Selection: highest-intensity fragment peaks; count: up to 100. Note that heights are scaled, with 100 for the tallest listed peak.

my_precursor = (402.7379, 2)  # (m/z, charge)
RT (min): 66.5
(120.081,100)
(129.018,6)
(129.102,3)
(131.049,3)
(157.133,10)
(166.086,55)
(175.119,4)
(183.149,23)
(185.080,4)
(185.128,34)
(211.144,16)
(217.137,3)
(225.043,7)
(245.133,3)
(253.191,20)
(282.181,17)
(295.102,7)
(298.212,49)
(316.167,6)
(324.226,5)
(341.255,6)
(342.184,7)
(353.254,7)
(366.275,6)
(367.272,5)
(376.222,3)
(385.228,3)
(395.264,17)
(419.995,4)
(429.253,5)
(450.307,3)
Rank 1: IALMPLF - 0.75 or other - 0.25
Labelled peaks: 120.081 -> F immonium, 157.133 -> a2, 166.086 -> y1, 183.149 -> internal PL-CO, 185.128 -> b2, 211.144 -> internal PL, 217.137 -> internal LM-CO, 245.133 -> internal LM, 298.212 -> b3, 316.167 -> internal ALM, 342.184 -> internal LMP, 376.222 -> y3, 429.253 -> b4

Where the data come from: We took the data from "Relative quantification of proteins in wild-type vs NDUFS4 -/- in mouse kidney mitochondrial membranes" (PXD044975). Material from Mus musculus was analysed. The sample: material: kidney mitochondrial membranes; genotype: wild type; health: healthy; time: age 4-5 weeks. enzyme=trypsin. Measured on Q Exactive HF (HCD).